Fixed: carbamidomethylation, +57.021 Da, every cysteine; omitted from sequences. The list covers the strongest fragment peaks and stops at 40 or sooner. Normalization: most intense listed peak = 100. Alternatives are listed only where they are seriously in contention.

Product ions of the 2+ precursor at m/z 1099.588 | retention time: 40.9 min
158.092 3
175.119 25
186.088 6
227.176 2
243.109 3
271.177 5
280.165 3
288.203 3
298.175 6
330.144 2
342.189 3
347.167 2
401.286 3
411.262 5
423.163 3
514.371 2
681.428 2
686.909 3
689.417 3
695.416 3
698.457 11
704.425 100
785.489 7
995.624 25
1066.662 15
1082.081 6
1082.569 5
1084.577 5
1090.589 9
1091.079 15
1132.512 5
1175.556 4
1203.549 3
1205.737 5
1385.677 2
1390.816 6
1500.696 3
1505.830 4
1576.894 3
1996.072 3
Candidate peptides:
1) GQGSQFADGQRAPLSPSLLIR (confidence 99%)
Mods: none
Molecular formula: C95H156N30O30
Monoisotopic mass: 2197.1604 Da
Neutral mass: 2197.161 Da
Residues the ladder does not order: G1-Q2, Q5-D8, G9-R11, P13-L14, P16-S17
Peak assignments: 704.425 is y(13)²⁺; 995.624 is y(9); 175.119 is y(1); 1066.662 is y(10); 1091.079 is precursor-NH3²⁺; 698.457 is y(6); 1090.589 is precursor-H2O²⁺; 785.489 is y(7); 186.088 is b(2); 1390.816 is y(13)-NH3; 298.175 is int. PLS; 1205.737 is y(11)-NH3; 1132.512 is b(11); 411.262 is int. PSLL; 271.177 is y(2)-NH3; 1175.556 is a(12); 1505.830 is y(14)-NH3; 1576.894 is y(15)-NH3; 1203.549 is b(12); 401.286 is y(3); 342.189 is int. GQR; 1996.072 is y(19)-NH3; 280.165 is int. PLS-H2O; 695.416 is y(13)-H2O²⁺; 288.203 is y(2); 158.092 is a(2); 243.109 is b(3); 330.144 is b(4); 681.428 is y(6)-NH3; 514.371 is y(4); 227.176 is int. LL

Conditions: Experimental condition: run type: standard. Ion dissociation was performed by HCD. These are synthetic peptides, not a digest.